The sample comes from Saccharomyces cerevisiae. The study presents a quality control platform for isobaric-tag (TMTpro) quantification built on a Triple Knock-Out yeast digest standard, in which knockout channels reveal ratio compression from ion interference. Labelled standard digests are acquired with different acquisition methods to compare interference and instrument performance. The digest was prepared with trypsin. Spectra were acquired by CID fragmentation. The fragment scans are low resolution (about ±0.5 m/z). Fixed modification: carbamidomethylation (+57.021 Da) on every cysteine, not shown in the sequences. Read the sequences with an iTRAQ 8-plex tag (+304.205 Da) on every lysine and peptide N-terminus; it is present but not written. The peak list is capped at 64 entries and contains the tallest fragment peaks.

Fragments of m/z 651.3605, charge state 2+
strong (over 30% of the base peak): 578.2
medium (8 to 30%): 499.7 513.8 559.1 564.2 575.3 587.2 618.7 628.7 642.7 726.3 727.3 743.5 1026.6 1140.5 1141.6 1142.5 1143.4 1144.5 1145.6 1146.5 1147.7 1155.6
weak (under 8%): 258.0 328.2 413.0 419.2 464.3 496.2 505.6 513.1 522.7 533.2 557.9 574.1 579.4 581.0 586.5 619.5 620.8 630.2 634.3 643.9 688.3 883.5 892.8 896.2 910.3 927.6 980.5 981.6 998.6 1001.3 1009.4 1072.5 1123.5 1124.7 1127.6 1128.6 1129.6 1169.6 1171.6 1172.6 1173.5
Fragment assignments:
559.1: y(5)
630.2: y(6)
883.5: y(8)
419.2: b(1)
575.3: b(2)
743.5: b(4)
927.6: b(6)
1026.6: b(7)
513.8: b(7)++
1155.6: b(8)
578.2: b(8)++
258.0: y(2)-H2O
726.3: b(4)-NH3
998.6: a(7)
1127.6: a(8)
Best match: NRPAPSVEQ 0.99
Modifications: only the fixed ones
Error: +1.7 ppm
Cleavages seen: 7 of 8
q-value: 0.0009
Species: Saccharomyces cerevisiae
Measured neutral mass: 1300.706 Da
Peptide ends: one end was not made by the enzyme